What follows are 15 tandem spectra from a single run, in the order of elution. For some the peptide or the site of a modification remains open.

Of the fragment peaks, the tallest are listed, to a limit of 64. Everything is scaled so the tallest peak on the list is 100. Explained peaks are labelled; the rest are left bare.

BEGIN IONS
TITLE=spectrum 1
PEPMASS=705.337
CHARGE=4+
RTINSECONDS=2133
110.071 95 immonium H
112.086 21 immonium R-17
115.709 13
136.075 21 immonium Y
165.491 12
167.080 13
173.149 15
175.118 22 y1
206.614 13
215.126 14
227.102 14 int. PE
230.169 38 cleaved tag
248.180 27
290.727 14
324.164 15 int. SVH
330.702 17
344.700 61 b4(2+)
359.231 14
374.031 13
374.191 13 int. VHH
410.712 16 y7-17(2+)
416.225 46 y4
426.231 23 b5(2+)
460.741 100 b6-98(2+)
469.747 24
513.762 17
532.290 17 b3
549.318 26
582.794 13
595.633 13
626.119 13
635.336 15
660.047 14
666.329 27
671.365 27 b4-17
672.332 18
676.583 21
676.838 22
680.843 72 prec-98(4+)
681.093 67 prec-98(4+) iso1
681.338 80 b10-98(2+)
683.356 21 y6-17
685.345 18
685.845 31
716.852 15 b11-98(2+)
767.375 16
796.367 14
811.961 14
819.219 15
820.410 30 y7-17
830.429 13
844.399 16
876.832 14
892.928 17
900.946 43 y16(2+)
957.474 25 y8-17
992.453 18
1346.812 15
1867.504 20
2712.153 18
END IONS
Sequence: [TMT6plex]-TSNRYS[Phospho]PESQAQSVHHQRPGSR
Match probability: 85%
Alternative assignments: [TMT6plex]-TSNRYSPES[Phospho]QAQSVHHQRPGSR [5%]
PTMs: a TMT 6/10/11-plex tag on the N-terminus and phosphorylation on S6; Intensity explained: 58%

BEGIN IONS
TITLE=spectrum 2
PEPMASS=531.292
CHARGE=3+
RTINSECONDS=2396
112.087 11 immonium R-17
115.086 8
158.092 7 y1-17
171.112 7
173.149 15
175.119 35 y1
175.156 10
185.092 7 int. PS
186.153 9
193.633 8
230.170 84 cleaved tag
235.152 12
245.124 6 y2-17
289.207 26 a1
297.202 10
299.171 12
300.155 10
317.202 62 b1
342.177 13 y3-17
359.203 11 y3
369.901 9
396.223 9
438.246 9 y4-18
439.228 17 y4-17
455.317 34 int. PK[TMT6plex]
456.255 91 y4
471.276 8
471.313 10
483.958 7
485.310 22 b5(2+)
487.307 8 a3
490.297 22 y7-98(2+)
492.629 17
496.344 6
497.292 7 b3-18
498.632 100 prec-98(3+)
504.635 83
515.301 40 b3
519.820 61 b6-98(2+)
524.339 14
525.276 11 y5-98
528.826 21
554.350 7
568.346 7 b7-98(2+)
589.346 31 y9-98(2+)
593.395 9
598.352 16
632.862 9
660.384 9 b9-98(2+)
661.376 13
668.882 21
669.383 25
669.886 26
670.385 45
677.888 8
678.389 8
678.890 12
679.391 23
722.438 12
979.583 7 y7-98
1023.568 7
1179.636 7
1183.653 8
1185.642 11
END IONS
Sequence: [TMT6plex]-SPTPK[TMT6plex]S[Phospho]PPSR
Match probability: 99%
Alternative assignments: none
PTMs: a TMT 6/10/11-plex tag on the N-terminus, a TMT 6/10/11-plex tag on K5 and phosphorylation on S6; Intensity explained: 57%

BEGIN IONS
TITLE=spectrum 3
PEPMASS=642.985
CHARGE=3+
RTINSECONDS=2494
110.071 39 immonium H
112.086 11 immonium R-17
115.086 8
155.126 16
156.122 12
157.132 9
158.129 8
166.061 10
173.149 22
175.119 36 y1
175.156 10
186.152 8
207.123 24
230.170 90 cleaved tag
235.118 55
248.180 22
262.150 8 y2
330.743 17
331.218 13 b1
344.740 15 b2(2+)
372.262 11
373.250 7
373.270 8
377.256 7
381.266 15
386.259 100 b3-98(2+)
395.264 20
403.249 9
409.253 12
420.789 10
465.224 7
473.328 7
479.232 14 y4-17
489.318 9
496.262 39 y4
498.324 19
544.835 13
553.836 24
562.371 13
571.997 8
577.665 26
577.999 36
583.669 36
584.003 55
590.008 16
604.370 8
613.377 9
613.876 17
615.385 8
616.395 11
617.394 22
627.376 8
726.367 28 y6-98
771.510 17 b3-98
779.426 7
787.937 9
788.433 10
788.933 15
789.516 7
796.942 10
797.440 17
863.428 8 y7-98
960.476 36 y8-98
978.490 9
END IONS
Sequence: [TMT6plex]-TK[TMT6plex]T[Phospho]PHT[Phospho]FPHSR
Match probability: 95%
Alternative assignments: none
PTMs: a TMT 6/10/11-plex tag on the N-terminus, a TMT 6/10/11-plex tag on K2, phosphorylation on T3 and phosphorylation on T6; Intensity explained: 38%

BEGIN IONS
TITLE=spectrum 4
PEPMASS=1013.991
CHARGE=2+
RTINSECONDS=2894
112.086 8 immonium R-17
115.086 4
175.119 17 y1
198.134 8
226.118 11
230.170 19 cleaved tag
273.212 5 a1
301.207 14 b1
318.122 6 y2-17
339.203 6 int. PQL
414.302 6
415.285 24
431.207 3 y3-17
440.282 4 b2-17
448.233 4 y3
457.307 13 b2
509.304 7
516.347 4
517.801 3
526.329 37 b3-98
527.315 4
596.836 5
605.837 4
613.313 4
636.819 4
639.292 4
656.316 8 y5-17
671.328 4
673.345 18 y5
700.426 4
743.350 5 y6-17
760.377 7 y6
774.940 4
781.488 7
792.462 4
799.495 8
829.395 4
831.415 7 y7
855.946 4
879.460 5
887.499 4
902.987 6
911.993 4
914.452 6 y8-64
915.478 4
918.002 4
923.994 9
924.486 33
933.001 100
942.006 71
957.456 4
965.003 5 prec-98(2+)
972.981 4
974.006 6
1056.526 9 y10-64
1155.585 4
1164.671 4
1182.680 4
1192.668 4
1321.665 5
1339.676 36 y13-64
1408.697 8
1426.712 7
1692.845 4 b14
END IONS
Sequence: [TMT6plex]-ARS[Phospho]PSVAAM[Oxidation]ASPQLC[Carbamidomethyl]R
Match probability: 70%
Alternative assignments: [TMT6plex]-ARSPS[Phospho]VAAM[Oxidation]ASPQLC[Carbamidomethyl]R [30%]

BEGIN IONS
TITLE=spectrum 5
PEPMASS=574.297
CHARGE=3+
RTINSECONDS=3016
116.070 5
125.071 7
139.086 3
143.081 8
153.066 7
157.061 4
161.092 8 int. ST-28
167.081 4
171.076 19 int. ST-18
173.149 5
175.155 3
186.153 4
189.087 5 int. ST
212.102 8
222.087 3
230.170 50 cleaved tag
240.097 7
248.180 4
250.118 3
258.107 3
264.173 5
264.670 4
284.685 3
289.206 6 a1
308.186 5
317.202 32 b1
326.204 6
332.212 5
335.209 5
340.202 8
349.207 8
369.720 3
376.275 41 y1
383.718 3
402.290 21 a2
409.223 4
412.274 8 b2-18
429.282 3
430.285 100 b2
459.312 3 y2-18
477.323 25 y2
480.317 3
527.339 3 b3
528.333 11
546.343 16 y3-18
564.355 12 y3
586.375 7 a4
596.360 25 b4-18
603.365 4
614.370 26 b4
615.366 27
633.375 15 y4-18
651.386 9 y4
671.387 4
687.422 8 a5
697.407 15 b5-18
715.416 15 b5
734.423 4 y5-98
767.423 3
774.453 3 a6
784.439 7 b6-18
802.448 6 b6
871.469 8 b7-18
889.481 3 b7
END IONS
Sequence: [TMT6plex]-SLPSTSST[Phospho]SSTK[TMT6plex]
Match probability: 50%
Alternative assignments: [TMT6plex]-SLPSTSSTS[Phospho]STK[TMT6plex] [35%]; [TMT6plex]-SLPSTSS[Phospho]TSSTK[TMT6plex] [5%]

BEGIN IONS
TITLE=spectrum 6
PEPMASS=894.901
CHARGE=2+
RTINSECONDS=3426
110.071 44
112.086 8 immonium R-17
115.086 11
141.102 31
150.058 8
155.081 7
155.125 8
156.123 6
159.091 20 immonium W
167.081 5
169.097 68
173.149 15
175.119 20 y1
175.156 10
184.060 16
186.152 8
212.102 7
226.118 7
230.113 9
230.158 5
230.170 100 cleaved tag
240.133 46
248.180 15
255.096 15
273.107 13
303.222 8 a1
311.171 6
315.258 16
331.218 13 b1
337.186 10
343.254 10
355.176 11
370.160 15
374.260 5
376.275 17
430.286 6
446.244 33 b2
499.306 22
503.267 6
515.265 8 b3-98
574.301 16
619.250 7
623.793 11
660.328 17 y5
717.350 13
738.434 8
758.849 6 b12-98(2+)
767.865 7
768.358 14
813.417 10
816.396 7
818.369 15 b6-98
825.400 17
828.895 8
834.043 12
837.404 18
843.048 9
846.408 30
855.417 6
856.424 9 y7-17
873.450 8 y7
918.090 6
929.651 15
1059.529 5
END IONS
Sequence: [TMT6plex]-TDS[Phospho]TSDGRPAWMR
Match probability: 65%
Alternative assignments: [TMT6plex]-TDSTS[Phospho]DGRPAWMR [20%]; [TMT6plex]-TDST[Phospho]SDGRPAWMR [10%]

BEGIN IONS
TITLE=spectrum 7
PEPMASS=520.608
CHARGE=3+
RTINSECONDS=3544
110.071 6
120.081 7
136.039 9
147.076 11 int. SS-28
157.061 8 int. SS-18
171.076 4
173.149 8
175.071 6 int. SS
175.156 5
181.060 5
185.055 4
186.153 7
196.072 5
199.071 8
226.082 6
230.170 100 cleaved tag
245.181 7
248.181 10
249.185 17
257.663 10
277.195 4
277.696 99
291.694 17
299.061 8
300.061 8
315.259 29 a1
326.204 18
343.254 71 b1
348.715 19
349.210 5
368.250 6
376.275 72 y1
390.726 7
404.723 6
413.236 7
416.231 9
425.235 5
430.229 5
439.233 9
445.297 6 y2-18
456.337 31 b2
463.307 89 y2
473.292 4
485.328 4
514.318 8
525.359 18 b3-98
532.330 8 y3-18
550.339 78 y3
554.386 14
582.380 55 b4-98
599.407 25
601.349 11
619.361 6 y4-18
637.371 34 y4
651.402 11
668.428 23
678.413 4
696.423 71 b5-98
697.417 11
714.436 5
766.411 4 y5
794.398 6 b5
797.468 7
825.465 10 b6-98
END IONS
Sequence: [TMT6plex]-LLS[Phospho]GNESSSK[TMT6plex]
Match probability: 99%
Alternative assignments: none
PTMs: a TMT 6/10/11-plex tag on the N-terminus, phosphorylation on S3 and a TMT 6/10/11-plex tag on K10; Intensity explained: 60%; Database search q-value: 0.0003

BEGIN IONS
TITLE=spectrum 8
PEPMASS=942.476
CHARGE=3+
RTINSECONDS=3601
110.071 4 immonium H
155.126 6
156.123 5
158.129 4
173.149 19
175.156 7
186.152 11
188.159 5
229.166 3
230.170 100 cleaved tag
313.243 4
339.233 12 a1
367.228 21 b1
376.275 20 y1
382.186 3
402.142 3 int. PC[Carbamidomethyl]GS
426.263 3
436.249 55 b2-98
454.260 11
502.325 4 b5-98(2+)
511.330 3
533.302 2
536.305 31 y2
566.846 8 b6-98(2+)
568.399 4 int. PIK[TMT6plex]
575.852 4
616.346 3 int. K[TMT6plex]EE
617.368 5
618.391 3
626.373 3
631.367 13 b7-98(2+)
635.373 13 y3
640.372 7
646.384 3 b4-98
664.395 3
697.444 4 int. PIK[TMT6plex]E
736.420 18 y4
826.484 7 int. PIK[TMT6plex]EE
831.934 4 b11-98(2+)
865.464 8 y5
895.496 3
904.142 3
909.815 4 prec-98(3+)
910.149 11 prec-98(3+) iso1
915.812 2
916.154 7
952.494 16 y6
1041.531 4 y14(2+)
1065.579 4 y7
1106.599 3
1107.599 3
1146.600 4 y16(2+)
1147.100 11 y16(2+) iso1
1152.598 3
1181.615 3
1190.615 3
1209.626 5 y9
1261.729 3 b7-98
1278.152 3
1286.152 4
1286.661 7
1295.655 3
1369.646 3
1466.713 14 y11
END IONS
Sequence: [TMT6plex]-HS[Phospho]PIK[TMT6plex]EEPC[Carbamidomethyl]GSLSETVC[Carbamidomethyl]K[TMT6plex]
Match probability: 99%
Alternative assignments: none
PTMs: a TMT 6/10/11-plex tag on the N-terminus, phosphorylation on S2, a TMT 6/10/11-plex tag on K5, carbamidomethylation on C9, carbamidomethylation on C17 and a TMT 6/10/11-plex tag on K18; Intensity explained: 72%; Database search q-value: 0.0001

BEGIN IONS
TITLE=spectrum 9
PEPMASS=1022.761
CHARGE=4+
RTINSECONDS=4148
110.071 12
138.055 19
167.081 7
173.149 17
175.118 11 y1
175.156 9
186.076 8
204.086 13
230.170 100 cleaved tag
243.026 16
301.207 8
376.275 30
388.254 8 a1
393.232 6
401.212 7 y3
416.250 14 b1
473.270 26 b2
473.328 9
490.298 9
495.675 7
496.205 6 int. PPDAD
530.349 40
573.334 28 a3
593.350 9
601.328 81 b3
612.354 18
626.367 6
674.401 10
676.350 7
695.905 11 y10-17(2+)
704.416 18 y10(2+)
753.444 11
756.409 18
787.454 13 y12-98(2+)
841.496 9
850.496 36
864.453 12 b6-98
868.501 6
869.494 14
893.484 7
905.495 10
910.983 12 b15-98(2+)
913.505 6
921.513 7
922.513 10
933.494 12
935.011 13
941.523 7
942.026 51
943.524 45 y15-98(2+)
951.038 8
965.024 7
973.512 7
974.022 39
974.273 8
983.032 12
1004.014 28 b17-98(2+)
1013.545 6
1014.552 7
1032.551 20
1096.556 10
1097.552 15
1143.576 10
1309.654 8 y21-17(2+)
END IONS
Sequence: [TMT6plex]-WGQPPS[Phospho]PTPVPRPPDADPNTPS[Phospho]PK[TMT6plex]PLEGRPER
Match probability: 65%
Alternative assignments: [TMT6plex]-WGQPPSPT[Phospho]PVPRPPDADPNTPS[Phospho]PK[TMT6plex]PLEGRPER [20%]

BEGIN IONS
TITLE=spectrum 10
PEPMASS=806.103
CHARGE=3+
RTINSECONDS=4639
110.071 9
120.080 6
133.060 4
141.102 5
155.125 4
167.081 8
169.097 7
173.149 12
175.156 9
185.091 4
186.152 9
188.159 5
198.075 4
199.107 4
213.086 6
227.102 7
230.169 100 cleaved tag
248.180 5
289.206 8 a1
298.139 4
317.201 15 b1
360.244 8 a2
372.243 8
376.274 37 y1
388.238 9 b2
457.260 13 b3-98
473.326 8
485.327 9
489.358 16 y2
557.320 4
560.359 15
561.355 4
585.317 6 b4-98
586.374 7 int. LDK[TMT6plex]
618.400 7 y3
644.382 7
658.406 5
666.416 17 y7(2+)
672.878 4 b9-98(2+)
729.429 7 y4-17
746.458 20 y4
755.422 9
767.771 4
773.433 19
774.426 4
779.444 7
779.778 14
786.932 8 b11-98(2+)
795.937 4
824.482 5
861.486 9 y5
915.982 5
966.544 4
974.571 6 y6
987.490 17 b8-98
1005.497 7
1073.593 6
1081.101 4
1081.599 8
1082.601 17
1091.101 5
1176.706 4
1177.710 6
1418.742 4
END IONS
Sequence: [TMT6plex]-SAS[Phospho]QSSLDK[TMT6plex]LDQELK[TMT6plex]
Match probability: 80%
Alternative assignments: [TMT6plex]-SASQS[Phospho]SLDK[TMT6plex]LDQELK[TMT6plex] [10%]; [TMT6plex]-SASQSS[Phospho]LDK[TMT6plex]LDQELK[TMT6plex] [5%]

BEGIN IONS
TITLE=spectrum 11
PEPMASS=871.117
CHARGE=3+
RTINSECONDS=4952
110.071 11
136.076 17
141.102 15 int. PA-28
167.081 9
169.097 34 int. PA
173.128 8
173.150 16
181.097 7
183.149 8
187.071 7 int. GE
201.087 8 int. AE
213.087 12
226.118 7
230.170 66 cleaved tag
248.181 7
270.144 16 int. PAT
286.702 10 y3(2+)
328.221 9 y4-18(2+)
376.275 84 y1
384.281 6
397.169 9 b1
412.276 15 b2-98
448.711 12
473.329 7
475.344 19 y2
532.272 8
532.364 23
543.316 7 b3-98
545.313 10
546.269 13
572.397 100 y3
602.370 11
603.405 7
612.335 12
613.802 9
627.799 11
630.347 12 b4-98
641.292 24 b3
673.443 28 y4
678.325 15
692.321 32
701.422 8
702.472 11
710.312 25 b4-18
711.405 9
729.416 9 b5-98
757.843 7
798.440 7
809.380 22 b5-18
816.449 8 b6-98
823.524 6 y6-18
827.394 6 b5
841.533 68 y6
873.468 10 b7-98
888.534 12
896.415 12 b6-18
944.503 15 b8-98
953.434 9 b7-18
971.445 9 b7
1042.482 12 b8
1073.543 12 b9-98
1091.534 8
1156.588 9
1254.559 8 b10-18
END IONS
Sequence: [TMT6plex]-S[Phospho]LMSVSGAETVNGEVPATPVK[TMT6plex]
Match probability: 99%
Alternative assignments: none
PTMs: a TMT 6/10/11-plex tag on the N-terminus, phosphorylation on S1 and a TMT 6/10/11-plex tag on K21; Intensity explained: 67%; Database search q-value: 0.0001

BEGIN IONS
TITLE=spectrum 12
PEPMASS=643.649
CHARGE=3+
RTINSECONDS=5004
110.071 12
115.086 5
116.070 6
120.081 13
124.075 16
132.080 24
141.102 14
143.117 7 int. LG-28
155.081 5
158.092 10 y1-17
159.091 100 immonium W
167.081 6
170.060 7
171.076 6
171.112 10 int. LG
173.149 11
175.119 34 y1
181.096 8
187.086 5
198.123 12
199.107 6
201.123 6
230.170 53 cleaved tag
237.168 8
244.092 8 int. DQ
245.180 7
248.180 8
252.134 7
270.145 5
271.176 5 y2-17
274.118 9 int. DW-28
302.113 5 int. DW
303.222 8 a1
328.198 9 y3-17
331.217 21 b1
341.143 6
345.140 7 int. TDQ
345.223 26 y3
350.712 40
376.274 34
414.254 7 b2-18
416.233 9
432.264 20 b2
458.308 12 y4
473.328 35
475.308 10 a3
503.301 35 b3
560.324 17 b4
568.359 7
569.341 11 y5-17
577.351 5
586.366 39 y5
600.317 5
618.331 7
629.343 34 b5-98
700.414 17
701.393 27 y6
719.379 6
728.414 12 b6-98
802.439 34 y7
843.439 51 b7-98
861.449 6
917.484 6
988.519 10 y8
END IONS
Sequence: [TMT6plex]-TTAGS[Phospho]VDWTDQLGLR
Match probability: 99%
Alternative assignments: none
PTMs: a TMT 6/10/11-plex tag on the N-terminus and phosphorylation on S5; Intensity explained: 62%; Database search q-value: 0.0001

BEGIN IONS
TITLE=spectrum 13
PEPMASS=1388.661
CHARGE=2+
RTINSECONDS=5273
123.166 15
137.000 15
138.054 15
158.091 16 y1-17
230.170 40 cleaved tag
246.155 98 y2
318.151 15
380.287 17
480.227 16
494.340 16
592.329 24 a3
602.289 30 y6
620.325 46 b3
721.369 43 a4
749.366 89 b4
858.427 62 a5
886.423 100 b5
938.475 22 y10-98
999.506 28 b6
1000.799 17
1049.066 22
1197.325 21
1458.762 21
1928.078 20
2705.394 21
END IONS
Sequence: [TMT6plex]-FNEEHIPDSPFVVPVAS[Phospho]PSGDAR
Match probability: 85%
Alternative assignments: none
PTMs: a TMT 6/10/11-plex tag on the N-terminus and phosphorylation on S17; Intensity explained: 72%

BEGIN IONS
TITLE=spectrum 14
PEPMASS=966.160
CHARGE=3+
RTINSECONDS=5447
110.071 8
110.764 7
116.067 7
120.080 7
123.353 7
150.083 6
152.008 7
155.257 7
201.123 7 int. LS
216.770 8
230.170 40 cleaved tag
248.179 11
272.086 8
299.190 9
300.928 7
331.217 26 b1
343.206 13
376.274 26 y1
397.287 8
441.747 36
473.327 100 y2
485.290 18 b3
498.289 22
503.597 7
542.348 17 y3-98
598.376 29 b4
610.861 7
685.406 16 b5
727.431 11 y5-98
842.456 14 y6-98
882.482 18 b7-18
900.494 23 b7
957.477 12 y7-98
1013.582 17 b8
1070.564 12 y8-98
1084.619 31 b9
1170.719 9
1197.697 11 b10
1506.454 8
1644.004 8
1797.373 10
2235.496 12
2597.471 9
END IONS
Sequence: [TMT6plex]-TPGLSQSLALSSDEILDDGQS[Phospho]PK[TMT6plex]
Match probability: 99%
Alternative assignments: none
PTMs: a TMT 6/10/11-plex tag on the N-terminus, phosphorylation on S21 and a TMT 6/10/11-plex tag on K23; Intensity explained: 63%

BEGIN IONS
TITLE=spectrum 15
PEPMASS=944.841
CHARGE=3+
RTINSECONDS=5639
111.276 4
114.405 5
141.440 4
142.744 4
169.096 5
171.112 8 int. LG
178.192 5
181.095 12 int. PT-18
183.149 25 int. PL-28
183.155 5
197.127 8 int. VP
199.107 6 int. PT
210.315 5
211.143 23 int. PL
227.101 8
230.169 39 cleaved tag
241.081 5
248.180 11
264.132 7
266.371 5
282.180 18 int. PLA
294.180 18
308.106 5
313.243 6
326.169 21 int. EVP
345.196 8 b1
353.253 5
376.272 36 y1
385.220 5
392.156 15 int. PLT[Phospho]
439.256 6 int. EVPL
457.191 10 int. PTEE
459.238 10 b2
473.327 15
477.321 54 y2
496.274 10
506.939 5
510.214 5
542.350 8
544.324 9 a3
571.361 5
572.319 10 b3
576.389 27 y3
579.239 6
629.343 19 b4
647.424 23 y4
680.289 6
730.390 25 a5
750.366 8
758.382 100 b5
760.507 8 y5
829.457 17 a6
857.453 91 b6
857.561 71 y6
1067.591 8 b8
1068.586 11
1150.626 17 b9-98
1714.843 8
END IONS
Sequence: [TMT6plex]-DNLGEVPLT[Phospho]PTEEASLPLAVTK[TMT6plex]
Match probability: 80%
Alternative assignments: [TMT6plex]-DNLGEVPLTPTEEAS[Phospho]LPLAVTK[TMT6plex] [10%]; [TMT6plex]-DNLGEVPLTPT[Phospho]EEASLPLAVTK[TMT6plex] [5%]

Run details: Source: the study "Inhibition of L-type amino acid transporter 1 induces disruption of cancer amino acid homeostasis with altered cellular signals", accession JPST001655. The sample under study is from Homo sapiens. enzyme=trypsin. The data come from Q Exactive.